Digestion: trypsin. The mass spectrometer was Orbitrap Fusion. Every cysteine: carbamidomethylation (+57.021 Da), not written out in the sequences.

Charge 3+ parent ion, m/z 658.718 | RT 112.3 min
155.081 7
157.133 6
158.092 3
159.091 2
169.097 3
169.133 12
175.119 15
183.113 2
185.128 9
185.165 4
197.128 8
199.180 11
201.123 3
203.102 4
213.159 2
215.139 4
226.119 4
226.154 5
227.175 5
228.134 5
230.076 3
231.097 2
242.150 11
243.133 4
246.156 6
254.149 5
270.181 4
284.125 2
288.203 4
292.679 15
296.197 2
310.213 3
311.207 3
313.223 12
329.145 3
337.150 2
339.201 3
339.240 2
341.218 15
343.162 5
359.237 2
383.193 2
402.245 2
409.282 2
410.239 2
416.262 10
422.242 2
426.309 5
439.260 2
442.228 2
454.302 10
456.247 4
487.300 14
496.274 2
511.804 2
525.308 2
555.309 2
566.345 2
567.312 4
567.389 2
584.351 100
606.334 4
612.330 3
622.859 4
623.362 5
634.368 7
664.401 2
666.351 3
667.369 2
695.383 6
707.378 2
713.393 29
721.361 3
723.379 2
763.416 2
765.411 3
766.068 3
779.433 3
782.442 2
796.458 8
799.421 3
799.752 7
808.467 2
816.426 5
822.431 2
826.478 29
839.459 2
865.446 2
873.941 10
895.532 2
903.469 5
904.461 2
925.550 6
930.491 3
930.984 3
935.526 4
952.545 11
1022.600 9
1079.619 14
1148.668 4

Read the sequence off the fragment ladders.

The precursor ion at m/z 658.718 carries charge 3+, so its neutral mass is 1973.132 Da.

y ladder, starting at 19.018 for water plus a proton, read from the C-terminus:
y1 175.119: +156.101 = R
y2 246.156: +71.037 = A
y3 359.237: +113.081 = L/I
y4 416.262: +57.025 = G
y5 487.300: +71.038 = A
y6 584.351: +97.051 = P
y7 713.393: +129.042 = E
y8 826.478: +113.085 = L/I
y9 925.550: +99.072 = V
y10 1022.600: +97.050 = P
y11 1079.619: +57.019 = G
Going from the last y ion to the whole peptide (MH+): 894.52 = an open gap

b ions read from the N-terminal end; the starting point is a proton (1.007):
b2 185.128: +184.121 = maybe A + L/I; order not shown
b3 242.150: +57.022 = G
b4 341.218: +99.068 = V
b5 454.302: +113.084 = L/I
b6 567.389: +113.087 = L/I
b8 796.458: +229.069 = maybe D + N; order not shown
b9 895.532: +99.074 = V
b10 952.545: +57.013 = G
b12 1148.668: +196.123 = maybe P + V; order not shown

Partial sequence: <gap 184.121>GVLL<gap 229.069>VGPVLEPAGLAR. Any L could be I.

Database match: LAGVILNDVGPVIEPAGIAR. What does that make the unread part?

184.121: LA, 184.121 by calculation
229.069: ND, 229.070 by calculation
The peptide's calculated mass is 1973.131 Da.

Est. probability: 99%
Annotated peaks:
| m/z | ion |
|---|---|
| 155.081 | GP internal |
| 157.133 | a2 |
| 158.092 | y1-NH3 |
| 169.097 | PA internal |
| 169.133 | PV-CO internal |
| 175.119 | y1 |
| 185.128 | b2 |
| 185.165 | VI-CO internal |
| 197.128 | PV internal |
| 199.180 | IL-CO internal |
| 213.159 | VI internal |
| 215.139 | IE-CO internal |
| 226.119 | PAG internal |
| 227.175 | IL internal |
| 228.134 | LN internal |
| 230.076 | ND internal |
| 242.150 | b3 |
| 243.133 | IE internal |
| 246.156 | y2 |
| 254.149 | VGP internal |
| 270.181 | GVI internal |
| 292.679 | y6²⁺ |
| 310.213 | PVI internal |
| 313.223 | a4 |
| 329.145 | NDV internal |
| 339.201 | PAGI internal |
| 341.218 | b4 |
| 343.162 | LND internal |
| 359.237 | y3 |
| 410.239 | PAGIA internal |
| 416.262 | y4 |
| 426.309 | a5 |
| 442.228 | LNDV internal |
| 454.302 | b5 |
| 456.247 | ILND internal |
| 487.300 | y5 |
| 511.804 | y10²⁺ |
| 567.389 | b6 |
| 584.351 | y6 |
| 664.401 | b7-NH3 |
| 695.383 | y7-H2O |
| 713.393 | y7 |
| 779.433 | b8-NH3 |
| 796.458 | b8 |
| 808.467 | y8-H2O |
| 826.478 | y8 |
| 895.532 | b9 |
| 925.550 | y9 |
| 935.526 | b10-NH3 |
| 952.545 | b10 |
| 1022.600 | y10 |
| 1079.619 | y11 |
| 1148.668 | b12 |